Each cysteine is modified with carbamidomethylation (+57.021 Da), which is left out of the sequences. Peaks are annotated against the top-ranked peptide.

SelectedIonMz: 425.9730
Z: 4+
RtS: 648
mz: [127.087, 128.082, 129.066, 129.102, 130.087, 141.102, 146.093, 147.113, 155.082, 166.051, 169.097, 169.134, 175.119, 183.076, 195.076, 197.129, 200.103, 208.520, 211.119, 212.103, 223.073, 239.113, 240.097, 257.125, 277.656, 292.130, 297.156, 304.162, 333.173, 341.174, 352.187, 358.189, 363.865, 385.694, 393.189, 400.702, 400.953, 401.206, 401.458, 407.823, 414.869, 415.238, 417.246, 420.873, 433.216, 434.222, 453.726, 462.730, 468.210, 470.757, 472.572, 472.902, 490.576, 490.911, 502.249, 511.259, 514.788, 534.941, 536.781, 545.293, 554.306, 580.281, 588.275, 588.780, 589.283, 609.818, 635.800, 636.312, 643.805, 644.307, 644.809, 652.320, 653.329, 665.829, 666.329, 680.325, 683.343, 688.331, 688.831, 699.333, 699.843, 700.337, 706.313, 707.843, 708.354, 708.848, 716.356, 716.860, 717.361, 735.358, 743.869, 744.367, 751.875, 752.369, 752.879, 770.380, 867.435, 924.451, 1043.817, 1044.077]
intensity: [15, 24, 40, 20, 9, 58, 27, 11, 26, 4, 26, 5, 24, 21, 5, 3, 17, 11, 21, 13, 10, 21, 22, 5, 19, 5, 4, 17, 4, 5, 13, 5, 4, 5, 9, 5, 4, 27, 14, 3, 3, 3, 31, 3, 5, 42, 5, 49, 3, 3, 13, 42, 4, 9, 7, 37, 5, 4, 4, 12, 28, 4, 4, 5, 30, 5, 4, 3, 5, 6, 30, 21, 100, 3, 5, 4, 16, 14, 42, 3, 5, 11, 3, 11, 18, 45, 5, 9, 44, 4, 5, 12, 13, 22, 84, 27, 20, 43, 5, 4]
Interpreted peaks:
147.113 → y1
545.293 → y8^2
363.865 → y8^3
609.818 → y9^2
653.329 → y10^2
717.361 → y11^2
752.879 → y12^2
502.249 → y12^3
401.206 → y13^4
197.129 → b2
699.333 → b7
129.102 → y1-H2O
130.087 → y1-NH3
536.781 → y8-NH3^2
644.809 → y10-NH3^2
708.354 → y11-H2O^2
708.848 → y11-NH3^2
743.869 → y12-H2O^2
744.367 → y12-NH3^2
169.134 → a2
297.156 → int(PAQ)
401.458 → y13^4 isotope
Candidate sequences: {"VPAQSESVRRPW[Dioxidation]EK": "leaning, 80%"}
Neutral mass: 1699.863 Da

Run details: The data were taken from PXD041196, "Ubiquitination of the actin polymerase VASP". The biological source of the sample is Homo sapiens. Sample details: strain: HEK293; material: immunoprecipitated Myc-VASP gel band; genotype: overexpression of Myc-tagged human VASP; treatment: MG-132; dose: 10 µM; time: 1 h; extract: Myc immunoprecipitation. Peptides were produced with trypsin as the protease. Measured on Q Exactive HF (HCD).